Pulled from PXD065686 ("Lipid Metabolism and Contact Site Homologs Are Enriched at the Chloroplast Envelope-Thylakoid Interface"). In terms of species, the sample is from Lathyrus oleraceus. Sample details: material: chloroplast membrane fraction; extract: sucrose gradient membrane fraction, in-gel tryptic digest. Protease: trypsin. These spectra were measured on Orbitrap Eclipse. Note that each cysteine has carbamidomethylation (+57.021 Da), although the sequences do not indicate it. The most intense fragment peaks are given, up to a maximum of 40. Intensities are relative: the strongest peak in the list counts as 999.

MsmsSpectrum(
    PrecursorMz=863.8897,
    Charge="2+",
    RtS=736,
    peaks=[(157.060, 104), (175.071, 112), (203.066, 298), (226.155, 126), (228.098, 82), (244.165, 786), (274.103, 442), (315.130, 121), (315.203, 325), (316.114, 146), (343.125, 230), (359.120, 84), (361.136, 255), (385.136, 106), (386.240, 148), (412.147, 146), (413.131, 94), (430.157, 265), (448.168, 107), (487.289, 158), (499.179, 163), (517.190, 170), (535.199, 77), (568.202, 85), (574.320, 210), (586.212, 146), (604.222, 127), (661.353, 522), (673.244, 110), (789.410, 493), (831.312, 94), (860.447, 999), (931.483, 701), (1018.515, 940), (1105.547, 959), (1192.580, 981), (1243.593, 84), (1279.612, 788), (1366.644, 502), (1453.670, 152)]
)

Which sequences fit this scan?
{"SDASSSSSSAAQSSTAAPK": "99%"}

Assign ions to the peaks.
y9 860.447, y13 1192.580, y12 1105.547, y11 1018.515, y14 1279.612, y2 244.165, y10 931.483, y7 661.353, y15 1366.644, y8 789.410, b3 274.103, y3 315.203, b2 203.066, b5-H2O 430.157, b4 361.136, b4-H2O 343.125, y6 574.320, b6-H2O 517.190, y5 487.289, y16 1453.670, y4 386.240, b7-H2O 604.222, y2-H2O 226.155, a2 175.071, b5 448.168, b6 535.199

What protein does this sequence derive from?
NAD(P)H-quinone oxidoreductase subunit O, chloroplastic (KIW84_052006, A0A9D4WNY5, Pisum sativum), residues 60 to 78.

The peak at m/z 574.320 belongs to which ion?
m/z 574.320 is identified as y6, representing the last 6 residues (STAAPK), charge 1+.

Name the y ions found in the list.
y2, y3, y4, y5, y6, y7, y8, y9, y10, y11, y12, y13, y14, y15 and y16.

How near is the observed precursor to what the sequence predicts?
The mass error is -0.3 ppm, as the calculated m/z is 863.8899.